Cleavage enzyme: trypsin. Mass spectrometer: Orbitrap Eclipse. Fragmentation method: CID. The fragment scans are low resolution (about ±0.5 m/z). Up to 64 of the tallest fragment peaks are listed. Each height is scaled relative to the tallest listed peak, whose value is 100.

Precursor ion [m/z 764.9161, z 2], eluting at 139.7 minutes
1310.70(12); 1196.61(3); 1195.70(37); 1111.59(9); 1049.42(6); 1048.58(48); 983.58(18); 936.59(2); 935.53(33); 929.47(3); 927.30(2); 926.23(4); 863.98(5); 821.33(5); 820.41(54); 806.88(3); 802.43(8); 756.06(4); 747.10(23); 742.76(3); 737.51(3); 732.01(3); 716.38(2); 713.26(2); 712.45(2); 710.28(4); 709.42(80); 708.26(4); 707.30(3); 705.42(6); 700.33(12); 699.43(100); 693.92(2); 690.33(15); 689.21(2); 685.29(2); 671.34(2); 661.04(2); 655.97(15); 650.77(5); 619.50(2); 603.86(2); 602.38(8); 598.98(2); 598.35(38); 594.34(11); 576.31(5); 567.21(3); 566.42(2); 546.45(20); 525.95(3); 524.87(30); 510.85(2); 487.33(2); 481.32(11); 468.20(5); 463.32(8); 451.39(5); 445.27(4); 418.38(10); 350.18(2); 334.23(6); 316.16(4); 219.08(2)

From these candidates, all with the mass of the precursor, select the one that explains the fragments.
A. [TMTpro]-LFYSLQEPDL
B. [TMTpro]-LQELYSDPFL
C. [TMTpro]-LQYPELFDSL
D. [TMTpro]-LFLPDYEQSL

C, i.e. [TMTpro]-LQYPELFDSL. How many b and y ions match? 2 for A, 4 for B, 15 for C and 4 for D.

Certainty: 0.99
Fragment ions: {"y2": 219.08, "y3-H2O": 316.16, "y3": 334.23, "b1": 418.38, "y4-H2O": 463.32, "y4": 481.32, "b2": 546.45, "y5-H2O": 576.31, "y5": 594.34, "y6-H2O": 705.42, "b3": 709.42, "b3 iso1": 710.28, "parent-H2O++": 756.06, "y7-H2O": 802.43, "y7": 820.41, "y7 iso1": 821.33, "b5": 935.53, "b5 iso1": 936.59, "y8": 983.58, "b6": 1048.58, "b6 iso1": 1049.42, "y9": 1111.59, "b7": 1195.70, "b7 iso1": 1196.61, "b8": 1310.70}